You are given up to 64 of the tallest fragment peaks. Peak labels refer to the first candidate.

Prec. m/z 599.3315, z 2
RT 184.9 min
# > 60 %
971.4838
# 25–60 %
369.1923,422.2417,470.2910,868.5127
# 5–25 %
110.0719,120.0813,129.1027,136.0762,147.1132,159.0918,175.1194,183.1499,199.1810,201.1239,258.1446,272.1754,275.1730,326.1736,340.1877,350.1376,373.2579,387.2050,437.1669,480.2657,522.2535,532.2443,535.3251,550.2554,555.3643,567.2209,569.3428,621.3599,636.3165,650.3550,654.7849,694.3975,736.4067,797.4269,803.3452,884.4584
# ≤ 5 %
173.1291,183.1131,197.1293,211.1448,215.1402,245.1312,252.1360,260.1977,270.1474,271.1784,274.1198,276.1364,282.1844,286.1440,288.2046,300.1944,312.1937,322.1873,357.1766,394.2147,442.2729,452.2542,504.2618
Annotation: 120.0813 [F immonium]; 129.1027 [y1-18]; 147.1132 [y1]; 199.1810 [a2]; 258.1446 [y2-17]; 275.1730 [y2]; 350.1376 [int(SFD)]; 422.2417 [y3]; 437.1669 [int(SSFD)]; 535.3251 [y4]; 650.3550 [y5]; 797.4269 [y6]; 884.4584 [y7]; 971.4838 [y8]
Peptide: ILSSFDIFQK
Estimated confidence: confident, 99%
Theoretical neutral mass: 1196.6441 Da
Explained intensity: 39%
Cleavages seen: 8 of 9
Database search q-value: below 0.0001
Precursor neutral mass: 1196.648 Da

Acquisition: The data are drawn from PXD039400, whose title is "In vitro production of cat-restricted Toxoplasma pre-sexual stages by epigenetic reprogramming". Species listed for the study: Homo sapiens and Toxoplasma gondii RH. Sample details: strain: RH AP2XII-1 mAID / AP2XI-2 mAID; material: infected human foreskin fibroblast cells; genotype: AP2XII-1 and AP2XI-2 conditional double knockdown (auxin-inducible degron); treatment: indole-3-acetic acid (AP2 depletion); time: 48 h; medium: DMEM with 10% fetal bovine serum. enzyme=trypsin. The experiment used Q Exactive HF as its mass spectrometer.